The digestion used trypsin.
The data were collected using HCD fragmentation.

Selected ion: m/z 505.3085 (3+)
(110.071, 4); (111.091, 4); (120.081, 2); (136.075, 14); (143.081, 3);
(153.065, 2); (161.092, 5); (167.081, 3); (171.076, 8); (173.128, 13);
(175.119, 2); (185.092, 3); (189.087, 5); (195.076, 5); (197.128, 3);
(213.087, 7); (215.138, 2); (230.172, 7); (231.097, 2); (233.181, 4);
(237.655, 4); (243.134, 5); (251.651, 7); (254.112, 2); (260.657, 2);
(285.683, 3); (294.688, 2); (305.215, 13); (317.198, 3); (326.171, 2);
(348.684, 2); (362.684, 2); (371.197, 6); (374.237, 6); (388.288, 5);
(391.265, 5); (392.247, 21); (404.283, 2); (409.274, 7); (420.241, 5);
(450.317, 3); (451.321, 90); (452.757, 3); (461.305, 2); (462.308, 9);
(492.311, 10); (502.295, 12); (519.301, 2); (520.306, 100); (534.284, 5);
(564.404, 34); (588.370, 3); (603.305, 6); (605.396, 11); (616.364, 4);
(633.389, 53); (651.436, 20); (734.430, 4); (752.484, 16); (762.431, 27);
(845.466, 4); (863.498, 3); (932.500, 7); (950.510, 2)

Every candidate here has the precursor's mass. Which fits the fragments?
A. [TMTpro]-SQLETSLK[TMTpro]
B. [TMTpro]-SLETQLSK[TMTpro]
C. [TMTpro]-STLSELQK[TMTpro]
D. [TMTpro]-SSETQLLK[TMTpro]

[TMTpro]-SQLETSLK[TMTpro], candidate A. The matched b and y ions number 9 for A, 3 for B, 2 for C and 4 for D.

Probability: 99%
Assignments: 451.321 y1 +K[TMTpro] | 564.404 y2 +L | 651.436 y3 +S | 752.484 y4 +T | 392.247 b1 +[TMTpro]-S | 520.306 b2 +Q | 633.389 b3 +L | 762.431 b4 +E | 950.510 b6 +TS | 502.295 b2-H2O | 616.364 b3-NH3 | 845.466 b5-H2O | 932.500 b6-H2O | 492.311 a2 | 605.396 a3 | 161.092 int(TS-CO) | 171.076 int(TS-H2O) | 189.087 int(TS) | 213.087 int(ET-H2O) | 215.138 int(LE-CO) | 231.097 int(ET) | 243.134 int(LE) | 305.215 intact tag